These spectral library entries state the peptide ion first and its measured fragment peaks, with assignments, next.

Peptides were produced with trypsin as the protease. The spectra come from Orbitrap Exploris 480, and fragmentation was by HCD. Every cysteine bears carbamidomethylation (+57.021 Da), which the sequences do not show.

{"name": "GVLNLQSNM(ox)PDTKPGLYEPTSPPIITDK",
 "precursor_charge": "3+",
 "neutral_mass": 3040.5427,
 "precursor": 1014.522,
 "ms2": [[129.102,40,"a2"],[147.113,10,"y1"],[157.097,19,"b2"],[185.165,14,"int VL-CO"],[200.139,14,"int LN-CO"],[213.160,11,"int VL"],[228.134,43,"int LN"],[262.139,9,"y2"],[270.181,24,"b3"],[341.218,10,"int LNL"],[363.187,24,"y3"],[367.197,11,"b4-NH3"],[381.213,10],[384.224,30,"b4"],[426.162,19],[432.235,11],[442.229,19,"int PDTK"],[452.288,15],[469.314,15,"a5"],[476.272,16,"y4"],[480.281,20,"b5-NH3"],[497.236,19],[497.308,30,"b5"],[524.246,11],[525.230,55],[534.800,22,"y10^2"],[542.257,31],[560.272,13,"int PGLYE"],[608.340,18,"b6-NH3"],[625.369,9,"b6"],[637.330,12],[638.314,41],[655.341,37],[709.389,9],[736.399,9],[737.382,21],[754.409,33],[783.461,71,"y7"],[814.433,26,"y15^2"],[865.441,9],[870.494,20,"y8"],[878.483,14,"y16^2"],[883.452,21],[929.004,25,"y17^2"],[956.452,13,"b9-NH3"],[973.475,15,"b9"],[996.537,45],[1001.497,15],[1035.043,80,"y19^2"],[1068.594,100,"y10"],[1108.560,20,"y20^2"],[1165.583,20,"y21^2"],[1177.099,26,"y22-CH4SO^2"],[1197.637,21,"y11"],[1200.593,10,"y22-NH3^2"],[1209.099,71,"y22^2"],[1232.621,12],[1241.133,11,"y23-CH4SO^2"],[1264.617,35,"y23-NH3^2"],[1273.128,37,"y23^2"],[1329.668,17,"y24^2"],[1360.699,19,"y12"],[1386.694,15,"y25^2"],[1627.859,33,"y15"]]}
Probability: 0.99

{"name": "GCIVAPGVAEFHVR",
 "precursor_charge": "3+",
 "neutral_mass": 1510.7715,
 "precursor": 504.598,
 "ms2": [[101.071,13],[110.071,2,"Imm-H"],[120.081,4,"Imm-F"],[123.042,1],[127.050,2],[127.087,3,"int PG-CO"],[129.102,5,"int GV-CO"],[130.065,1],[136.076,2],[141.102,6,"int AP-CO"],[143.118,5,"int VA-CO"],[155.082,20,"int PG"],[156.011,2],[157.097,1,"int GV"],[159.091,2],[169.097,4,"int AP"],[171.113,4,"int VA"],[173.128,2],[175.119,9,"y1"],[184.006,2],[185.165,14,"int IV-CO"],[190.064,15,"a2"],[191.118,1],[201.033,18],[201.123,1],[213.160,16,"int IV"],[218.059,68,"b2"],[220.055,2],[226.118,5,"int APG"],[226.155,5],[240.134,16],[246.127,4,"int CI-CO"],[254.150,13,"int PGV"],[274.121,2,"int CI"],[274.187,4,"y2"],[284.197,3,"int IVA"],[289.096,1],[297.192,8],[303.149,2,"a3"],[311.171,1],[325.187,10,"int VAPG"],[331.143,14,"b3"],[379.701,3,"y6^2"],[402.180,1],[411.246,7,"y3"],[429.235,4,"y7^2"],[430.212,1,"b4"],[454.229,3,"int PGVAE"],[457.746,6,"y8^2"],[497.267,3,"y9-H2O^2"],[501.248,1,"b5"],[506.272,100,"y9^2"],[524.272,1],[533.287,2],[541.791,20,"y10^2"],[558.315,14,"y4"],[687.357,16,"y5"],[738.361,2],[758.394,45,"y6"],[837.430,2],[857.462,10,"y7"],[914.484,30,"y8"],[1011.537,22,"y9"],[1082.575,7,"y10"]]}
Probability: 0.99